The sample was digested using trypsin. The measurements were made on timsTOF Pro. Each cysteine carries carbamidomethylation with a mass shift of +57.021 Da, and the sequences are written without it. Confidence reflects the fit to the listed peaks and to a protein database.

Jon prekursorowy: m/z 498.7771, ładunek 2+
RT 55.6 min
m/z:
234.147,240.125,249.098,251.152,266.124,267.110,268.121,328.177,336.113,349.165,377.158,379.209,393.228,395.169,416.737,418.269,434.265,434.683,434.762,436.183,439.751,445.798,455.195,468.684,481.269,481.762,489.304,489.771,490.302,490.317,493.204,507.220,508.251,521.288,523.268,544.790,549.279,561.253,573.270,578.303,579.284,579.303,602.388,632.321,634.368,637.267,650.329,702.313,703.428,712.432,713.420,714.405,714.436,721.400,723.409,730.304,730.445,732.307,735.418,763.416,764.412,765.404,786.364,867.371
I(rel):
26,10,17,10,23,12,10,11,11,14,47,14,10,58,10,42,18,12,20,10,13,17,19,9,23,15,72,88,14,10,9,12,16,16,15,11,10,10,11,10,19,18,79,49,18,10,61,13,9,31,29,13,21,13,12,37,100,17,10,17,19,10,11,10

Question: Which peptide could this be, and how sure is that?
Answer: EHQIAALSK [99%]

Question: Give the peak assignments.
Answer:
y7 730.445
precursor-H2O++ 489.771
y6 602.388
y5 489.304
b6 650.329
b3 395.169
b6-H2O 632.321
b3-H2O 377.158
y4 418.269
y7-H2O 712.432
y7-NH3 713.420
y2 234.147
int. HQ 266.124
b5 579.284
b2-H2O 249.098
b7 763.416
b4 508.251
int. HQI 379.209
b2 267.110
a7 735.418

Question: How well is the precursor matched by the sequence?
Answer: The deviation from the calculated m/z of 498.7773 is -0.3 ppm.

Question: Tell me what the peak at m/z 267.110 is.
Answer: At m/z 267.110: b2, corresponding to the first 2 residues (EH), charge 1+.